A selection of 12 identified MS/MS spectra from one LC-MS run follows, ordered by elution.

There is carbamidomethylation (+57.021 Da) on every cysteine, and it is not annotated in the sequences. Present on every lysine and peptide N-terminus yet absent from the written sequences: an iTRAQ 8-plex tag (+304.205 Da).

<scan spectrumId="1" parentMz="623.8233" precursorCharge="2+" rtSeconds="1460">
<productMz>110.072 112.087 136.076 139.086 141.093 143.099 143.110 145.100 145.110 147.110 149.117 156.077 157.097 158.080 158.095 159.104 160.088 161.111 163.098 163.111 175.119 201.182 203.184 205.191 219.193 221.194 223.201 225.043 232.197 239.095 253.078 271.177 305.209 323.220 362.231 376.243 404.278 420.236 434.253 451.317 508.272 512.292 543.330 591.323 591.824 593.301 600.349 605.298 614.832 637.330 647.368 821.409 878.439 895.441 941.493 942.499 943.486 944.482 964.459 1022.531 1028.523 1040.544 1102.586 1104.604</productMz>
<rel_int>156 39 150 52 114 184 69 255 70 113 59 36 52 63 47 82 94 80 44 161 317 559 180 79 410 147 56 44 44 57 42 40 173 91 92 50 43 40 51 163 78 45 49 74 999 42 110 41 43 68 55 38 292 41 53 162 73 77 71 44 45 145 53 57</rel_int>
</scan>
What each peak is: y1 +R 175.119 | y5 637.330 | b1 +G 362.231 | y1-NH3 158.095 | y2-NH3 271.177 | b6-CH4SO 895.441 | parent-CH4SO++ 591.824 | imm R-NH3 112.087 | imm Y 136.076
Suggested sequence: GM(ox)TEGYLR, probability 90%

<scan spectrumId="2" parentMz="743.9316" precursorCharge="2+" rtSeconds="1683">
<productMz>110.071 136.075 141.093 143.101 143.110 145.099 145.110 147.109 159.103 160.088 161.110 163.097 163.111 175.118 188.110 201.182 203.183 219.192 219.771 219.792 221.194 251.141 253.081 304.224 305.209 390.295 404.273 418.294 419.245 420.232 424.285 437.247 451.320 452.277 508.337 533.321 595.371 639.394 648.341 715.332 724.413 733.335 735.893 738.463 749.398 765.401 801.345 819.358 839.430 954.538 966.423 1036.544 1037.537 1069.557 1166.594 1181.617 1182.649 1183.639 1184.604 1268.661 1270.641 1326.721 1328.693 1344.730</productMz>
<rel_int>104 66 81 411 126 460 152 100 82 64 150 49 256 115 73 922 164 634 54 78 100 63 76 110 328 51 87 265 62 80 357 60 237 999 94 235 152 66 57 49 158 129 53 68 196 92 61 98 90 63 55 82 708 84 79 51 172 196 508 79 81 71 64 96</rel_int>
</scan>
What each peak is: y1 +K 451.320 | y3 +ST 639.394 | y4 +V 738.463 | y6 +TD 954.538 | y7 +D 1069.557 | b1 +L 418.294 | b2 +D 533.321 | b4 +TD 749.398 | b7 +VST 1036.544 | a1 390.295 | whole tag 305.209
Suggested sequence: LDTDVSTK, probability 90%

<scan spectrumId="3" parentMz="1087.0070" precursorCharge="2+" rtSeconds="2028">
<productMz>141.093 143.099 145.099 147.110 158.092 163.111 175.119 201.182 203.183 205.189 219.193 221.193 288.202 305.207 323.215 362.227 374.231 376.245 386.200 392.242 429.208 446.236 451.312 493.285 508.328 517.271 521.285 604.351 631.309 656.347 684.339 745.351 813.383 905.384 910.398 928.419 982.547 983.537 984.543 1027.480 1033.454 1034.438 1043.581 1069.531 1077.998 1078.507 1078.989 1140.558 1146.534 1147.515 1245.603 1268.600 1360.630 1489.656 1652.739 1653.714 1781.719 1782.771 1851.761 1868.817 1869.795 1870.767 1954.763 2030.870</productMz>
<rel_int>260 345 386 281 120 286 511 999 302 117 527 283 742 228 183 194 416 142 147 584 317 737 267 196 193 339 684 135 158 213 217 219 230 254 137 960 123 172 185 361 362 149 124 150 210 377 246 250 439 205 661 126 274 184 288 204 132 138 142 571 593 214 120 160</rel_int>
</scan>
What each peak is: y1 +R 175.119 | y4 +PSS 446.236 | y5 +A 517.271 | y6 +N 631.309 | y7 +N 745.351 | y8 +C 905.384 | y9 +Q 1033.454 | y10 +L 1146.534 | y11 +V 1245.603 | y12 +D 1360.630 | y13 +E 1489.656 | y14 +Y 1652.739 | b1 +S 392.242 | b2 +E 521.285 | b3 +Y 684.339 | b4 +E 813.383 | b5 +D 928.419 | b6 +V 1027.480 | b7 +L 1140.558 | y1-NH3 158.092 | y4-NH3 429.208 | b5-H2O 910.398 | a2 493.285 | a3 656.347 | parent-H2O++ 1077.998 | parent-NH3++ 1078.507
Suggested sequence: SEYEDVLQCNNAPSSR, probability 99%

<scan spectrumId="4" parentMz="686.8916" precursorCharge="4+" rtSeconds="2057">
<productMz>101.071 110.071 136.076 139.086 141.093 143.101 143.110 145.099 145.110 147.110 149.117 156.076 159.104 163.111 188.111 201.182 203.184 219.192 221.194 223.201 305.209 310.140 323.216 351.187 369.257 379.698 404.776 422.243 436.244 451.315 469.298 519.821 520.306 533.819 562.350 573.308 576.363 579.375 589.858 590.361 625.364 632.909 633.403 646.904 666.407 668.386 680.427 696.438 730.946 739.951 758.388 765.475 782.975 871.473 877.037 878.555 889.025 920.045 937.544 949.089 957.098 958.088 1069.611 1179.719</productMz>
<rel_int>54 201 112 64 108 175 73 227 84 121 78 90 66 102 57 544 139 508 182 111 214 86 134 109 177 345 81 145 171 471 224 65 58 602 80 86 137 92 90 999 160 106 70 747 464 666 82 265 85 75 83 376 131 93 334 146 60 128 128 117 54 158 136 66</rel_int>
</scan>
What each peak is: y1 +K 451.315 | y8++ 782.975 | y11++ +PPD 937.544 | y11+++ 625.364 | b2 +MH 573.308 | b3++ +Q 351.187 | b4 +G 758.388 | b4++ 379.698 | b5 +L 871.473 | b5++ 436.244 | imm Q 101.071 | imm H 110.071 | whole tag 305.209
Suggested sequence: MHQGLPPDPDKENLLK, probability 90%
Further peaks fit a co-eluting peptide: KAEELIVSQK, 3+, precursor 686.43. Ions: y2 579.375 | y3 666.407 | y4 765.475 | y5 878.555 | b5 1179.719

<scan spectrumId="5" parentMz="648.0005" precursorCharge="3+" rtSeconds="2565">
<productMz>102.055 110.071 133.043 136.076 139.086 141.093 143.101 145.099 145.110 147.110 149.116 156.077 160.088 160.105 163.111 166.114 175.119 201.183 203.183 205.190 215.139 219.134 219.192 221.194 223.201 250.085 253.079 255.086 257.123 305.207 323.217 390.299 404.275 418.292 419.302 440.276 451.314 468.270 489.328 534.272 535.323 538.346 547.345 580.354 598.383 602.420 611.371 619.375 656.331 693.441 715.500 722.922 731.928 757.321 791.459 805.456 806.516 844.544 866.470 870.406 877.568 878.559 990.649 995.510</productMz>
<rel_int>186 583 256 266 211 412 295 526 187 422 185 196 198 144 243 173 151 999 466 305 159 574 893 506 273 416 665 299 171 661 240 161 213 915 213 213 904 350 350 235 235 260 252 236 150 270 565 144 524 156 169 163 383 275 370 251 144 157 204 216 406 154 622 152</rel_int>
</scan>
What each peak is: y1 +K 451.314 | y2 +S 538.346 | b1 +Y 468.270 | b3 +MG 656.331 | b5 +PI 866.470 | b6 +E 995.510 | a1 440.276 | imm E 102.055 | imm Y 136.076 | whole tag 305.207
Suggested sequence: YMGPIEFDM(ox)SK, probability 90%

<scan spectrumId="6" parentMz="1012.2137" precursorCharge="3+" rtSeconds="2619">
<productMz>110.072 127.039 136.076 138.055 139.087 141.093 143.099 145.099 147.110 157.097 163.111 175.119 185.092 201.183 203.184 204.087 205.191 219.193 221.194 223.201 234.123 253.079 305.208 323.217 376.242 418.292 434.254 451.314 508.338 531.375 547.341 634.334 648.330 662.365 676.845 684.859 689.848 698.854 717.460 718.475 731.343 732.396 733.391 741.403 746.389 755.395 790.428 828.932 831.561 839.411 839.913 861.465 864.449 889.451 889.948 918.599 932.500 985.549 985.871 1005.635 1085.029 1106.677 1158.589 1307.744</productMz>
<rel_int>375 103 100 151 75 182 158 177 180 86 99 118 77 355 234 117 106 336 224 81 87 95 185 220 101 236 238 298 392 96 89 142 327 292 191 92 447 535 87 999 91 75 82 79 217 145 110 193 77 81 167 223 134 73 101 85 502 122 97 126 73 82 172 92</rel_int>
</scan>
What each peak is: y1 +K 451.314 | y2 +G 508.338 | y4 +PI 718.475 | y5 +L 831.561 | y6 +S 918.599 | y7 +S 1005.635 | y8 +T 1106.677 | y10 +SN 1307.744 | b1 +E 434.254 | b2 +L 547.341 | b3 +D 662.365 | b4 +Q 790.428 | b5 +A 861.465 | b6 +A 932.500 | b8 +PE 1158.589 | b9++ +H 648.330 | b10++ +T 698.854 | b11++ +I 755.395 | b12++ +F 828.932 | b13++ +A 864.449 | b10-H2O++ 689.848 | b11-H2O++ 746.389 | imm H 110.072
Suggested sequence: ELDQAAPEHTIFASNTSSLPIGK, probability 99%

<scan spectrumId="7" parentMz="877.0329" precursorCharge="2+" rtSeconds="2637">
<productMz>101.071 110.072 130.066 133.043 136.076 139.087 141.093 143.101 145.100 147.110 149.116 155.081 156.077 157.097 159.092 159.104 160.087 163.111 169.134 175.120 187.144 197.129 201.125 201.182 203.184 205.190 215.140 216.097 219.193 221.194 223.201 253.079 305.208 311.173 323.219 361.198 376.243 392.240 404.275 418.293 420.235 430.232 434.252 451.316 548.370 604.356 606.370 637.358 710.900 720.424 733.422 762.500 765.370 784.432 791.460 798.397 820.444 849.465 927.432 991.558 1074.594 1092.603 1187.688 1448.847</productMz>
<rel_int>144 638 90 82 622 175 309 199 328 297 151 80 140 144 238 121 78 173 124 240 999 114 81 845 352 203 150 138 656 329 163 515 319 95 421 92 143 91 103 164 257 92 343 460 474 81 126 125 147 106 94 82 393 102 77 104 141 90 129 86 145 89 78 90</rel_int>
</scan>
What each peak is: y1 +K 451.316 | y2 +P 548.370 | y4 +TL 762.500 | b1 +E 434.252 | b6 991.558 | b7 +T 1092.603 | b7-H2O 1074.594 | b8-H2O 1187.688
Suggested sequence: ETTLELTLPK, probability 90%

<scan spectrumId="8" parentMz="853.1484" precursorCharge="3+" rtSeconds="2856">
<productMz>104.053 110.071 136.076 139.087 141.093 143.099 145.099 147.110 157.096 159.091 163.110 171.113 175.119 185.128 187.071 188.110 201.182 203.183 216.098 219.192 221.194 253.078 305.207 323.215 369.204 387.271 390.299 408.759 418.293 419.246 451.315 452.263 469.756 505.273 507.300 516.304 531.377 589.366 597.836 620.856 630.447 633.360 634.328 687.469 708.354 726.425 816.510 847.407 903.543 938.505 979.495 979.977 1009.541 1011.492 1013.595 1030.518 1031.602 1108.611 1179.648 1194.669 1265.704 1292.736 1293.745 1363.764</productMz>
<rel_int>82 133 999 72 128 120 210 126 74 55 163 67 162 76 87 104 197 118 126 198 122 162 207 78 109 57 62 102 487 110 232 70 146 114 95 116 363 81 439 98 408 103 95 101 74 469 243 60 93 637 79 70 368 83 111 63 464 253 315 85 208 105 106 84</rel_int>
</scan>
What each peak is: y1 +R 175.119 | y5 589.366 | y6 +H 726.425 | y8 +PD 938.505 | y8++ 469.756 | y9 +A 1009.541 | y9++ 505.273 | y10 +V 1108.611 | y11 +A 1179.648 | y12 +I 1292.736 | y13 +A 1363.764 | b1 +I 418.293 | b2 +I 531.377 | b3 +V 630.447 | b4 +G 687.469 | b5 +E 816.510 | b6 +S 903.543 | b7 +Q 1031.602 | b8 +Y 1194.669 | b9 +A 1265.704 | b7-H2O 1013.595 | a1 390.299 | internal VG 157.096 | internal AV 171.113 | internal AI 185.128 | internal GE 187.071 | internal SQ 216.098 | imm H 110.071 | imm Y 136.076 | y12 isotope 1293.745
Suggested sequence: IIVGESQYAIAVAPDHTVLTR, probability 99%

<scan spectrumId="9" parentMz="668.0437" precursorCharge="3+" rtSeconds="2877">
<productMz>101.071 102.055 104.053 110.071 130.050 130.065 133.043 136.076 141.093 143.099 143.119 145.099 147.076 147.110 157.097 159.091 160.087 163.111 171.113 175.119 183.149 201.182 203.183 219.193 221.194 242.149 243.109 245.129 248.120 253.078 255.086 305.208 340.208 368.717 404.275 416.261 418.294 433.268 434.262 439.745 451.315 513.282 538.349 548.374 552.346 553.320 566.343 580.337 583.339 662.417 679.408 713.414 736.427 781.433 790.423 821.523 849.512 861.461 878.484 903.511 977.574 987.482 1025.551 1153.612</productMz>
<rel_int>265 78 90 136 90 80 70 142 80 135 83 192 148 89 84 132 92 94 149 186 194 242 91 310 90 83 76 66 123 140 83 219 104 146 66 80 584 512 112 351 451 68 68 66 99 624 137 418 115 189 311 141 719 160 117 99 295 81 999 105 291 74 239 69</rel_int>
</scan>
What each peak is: y1 +R 175.119 | y3 +QL 416.261 | y4 +H 553.320 | y6 +ID 781.433 | y7 +P 878.484 | y7++ 439.745 | y8 +F 1025.551 | y8++ 513.282 | y9 +Q 1153.612 | b1 +Q 433.268 | b2 +F 580.337 | b3 +V 679.408 | b4 +G 736.427 | b5 +L 849.512 | b6 +Q 977.574 | y7-NH3 861.461 | a2 552.346 | a5 821.523 | internal GL-CO 143.119 | internal VG 157.097 | internal GL 171.113 | internal LQ 242.149 | internal FP 245.129 | imm Q 101.071 | imm H 110.071
Suggested sequence: QFVGLQFPIDHQLR, probability 99%

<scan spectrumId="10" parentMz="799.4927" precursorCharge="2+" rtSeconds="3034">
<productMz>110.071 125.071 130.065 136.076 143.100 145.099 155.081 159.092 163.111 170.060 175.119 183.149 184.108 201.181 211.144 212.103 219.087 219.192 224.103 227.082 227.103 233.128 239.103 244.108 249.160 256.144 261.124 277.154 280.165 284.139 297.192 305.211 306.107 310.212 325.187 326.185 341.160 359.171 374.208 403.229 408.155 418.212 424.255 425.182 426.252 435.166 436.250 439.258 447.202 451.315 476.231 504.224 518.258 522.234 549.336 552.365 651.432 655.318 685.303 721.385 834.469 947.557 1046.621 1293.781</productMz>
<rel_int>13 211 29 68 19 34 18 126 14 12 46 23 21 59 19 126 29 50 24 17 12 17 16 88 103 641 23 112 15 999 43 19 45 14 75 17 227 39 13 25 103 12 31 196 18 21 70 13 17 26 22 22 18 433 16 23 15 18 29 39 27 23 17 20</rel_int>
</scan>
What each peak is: y1 +K 451.315 | y2 +T 552.365 | y3 +V 651.432 | b1 +M 436.250 | b2 +I 549.336 | b4 +GD 721.385 | b5 +L 834.469 | b6 +L 947.557 | b7 +V 1046.621 | whole tag 305.211
Suggested sequence: MIGDLLVTK, probability 90%

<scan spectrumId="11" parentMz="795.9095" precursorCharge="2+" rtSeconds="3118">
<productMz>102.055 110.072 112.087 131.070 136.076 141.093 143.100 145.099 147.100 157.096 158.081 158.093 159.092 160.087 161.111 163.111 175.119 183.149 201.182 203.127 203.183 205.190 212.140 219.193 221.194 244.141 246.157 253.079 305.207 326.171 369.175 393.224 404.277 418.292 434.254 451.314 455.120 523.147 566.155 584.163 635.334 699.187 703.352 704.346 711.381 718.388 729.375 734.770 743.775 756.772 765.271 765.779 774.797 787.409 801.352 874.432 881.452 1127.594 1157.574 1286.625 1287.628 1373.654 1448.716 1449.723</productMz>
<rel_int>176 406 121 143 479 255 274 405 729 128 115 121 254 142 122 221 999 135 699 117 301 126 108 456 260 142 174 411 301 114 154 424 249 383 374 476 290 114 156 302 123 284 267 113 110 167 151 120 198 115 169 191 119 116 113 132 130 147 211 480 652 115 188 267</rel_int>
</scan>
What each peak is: y1 +R 175.119 | y2 +A 246.157 | y3 +F 393.224 | y9 1157.574 | b1 +E 434.254 | b3 +SN 635.334 | y1-NH3 158.093 | parent-NH3++ 787.409 | imm E 102.055 | imm R-NH3 112.087 | imm Y 136.076 | imm W 159.092
Suggested sequence: ESNWYTIFAR, probability 99%

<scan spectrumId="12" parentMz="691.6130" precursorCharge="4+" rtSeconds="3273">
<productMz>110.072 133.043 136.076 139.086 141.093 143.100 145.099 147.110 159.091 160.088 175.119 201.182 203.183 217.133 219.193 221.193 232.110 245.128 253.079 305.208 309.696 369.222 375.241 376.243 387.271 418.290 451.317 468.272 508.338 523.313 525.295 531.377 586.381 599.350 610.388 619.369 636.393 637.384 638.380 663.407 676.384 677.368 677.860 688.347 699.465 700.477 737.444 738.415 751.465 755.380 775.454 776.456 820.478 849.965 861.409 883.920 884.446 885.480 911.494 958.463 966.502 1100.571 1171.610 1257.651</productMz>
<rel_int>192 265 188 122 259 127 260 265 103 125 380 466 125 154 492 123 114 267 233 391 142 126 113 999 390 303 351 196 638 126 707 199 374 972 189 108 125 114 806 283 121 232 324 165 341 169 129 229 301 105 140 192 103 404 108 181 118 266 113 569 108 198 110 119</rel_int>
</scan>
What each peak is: y1 +K 451.317 | y2 +G 508.338 | y3 +Q 636.393 | y4 +T 737.444 | y4++ 369.222 | b1 +Y 468.272 | b2 +G 525.295 | b3 +I 638.380 | b4 +I 751.465 | b5 +C 911.494 | b12++ 883.920 | y3-NH3 619.369 | a3 610.388 | imm H 110.072 | imm C(cam) 133.043 | imm Y 136.076
Suggested sequence: YGIICVEDM(ox)VHEIFTQGK, probability 99%

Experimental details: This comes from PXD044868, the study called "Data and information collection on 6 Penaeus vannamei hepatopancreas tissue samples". Derived from Penaeus vannamei. Sample conditions: material: hepatopancreas; treatment: white spot syndrome virus infection; time: 12 h post infection. The proteins had been digested by trypsin. The instrument in this experiment was Q Exactive HF.